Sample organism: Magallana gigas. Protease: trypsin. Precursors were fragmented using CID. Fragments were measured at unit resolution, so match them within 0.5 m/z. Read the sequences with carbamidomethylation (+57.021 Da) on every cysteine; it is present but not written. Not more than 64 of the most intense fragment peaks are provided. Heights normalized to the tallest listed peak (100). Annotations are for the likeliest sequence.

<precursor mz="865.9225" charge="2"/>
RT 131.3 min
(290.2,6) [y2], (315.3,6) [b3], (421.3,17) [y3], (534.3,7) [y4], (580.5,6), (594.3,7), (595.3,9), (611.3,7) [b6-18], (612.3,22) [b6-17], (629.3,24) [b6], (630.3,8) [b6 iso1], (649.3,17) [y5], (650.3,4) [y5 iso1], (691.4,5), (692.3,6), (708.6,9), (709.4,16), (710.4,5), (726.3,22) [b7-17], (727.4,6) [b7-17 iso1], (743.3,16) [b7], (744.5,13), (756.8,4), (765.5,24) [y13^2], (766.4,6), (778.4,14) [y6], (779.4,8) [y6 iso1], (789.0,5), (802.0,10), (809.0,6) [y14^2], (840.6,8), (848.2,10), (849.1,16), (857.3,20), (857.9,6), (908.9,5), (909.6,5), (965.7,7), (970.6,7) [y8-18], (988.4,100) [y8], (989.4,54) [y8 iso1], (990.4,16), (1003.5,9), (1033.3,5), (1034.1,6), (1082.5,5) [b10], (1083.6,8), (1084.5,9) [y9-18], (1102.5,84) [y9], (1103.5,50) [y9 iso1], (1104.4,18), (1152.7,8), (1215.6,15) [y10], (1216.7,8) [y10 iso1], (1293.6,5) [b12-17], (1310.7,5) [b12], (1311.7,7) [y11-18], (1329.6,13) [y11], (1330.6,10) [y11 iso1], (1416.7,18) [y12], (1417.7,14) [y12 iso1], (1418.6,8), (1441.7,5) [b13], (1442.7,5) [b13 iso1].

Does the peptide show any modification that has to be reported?
No, there is none to report.

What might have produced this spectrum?
NSLSNLNPIEDIMDR (firm)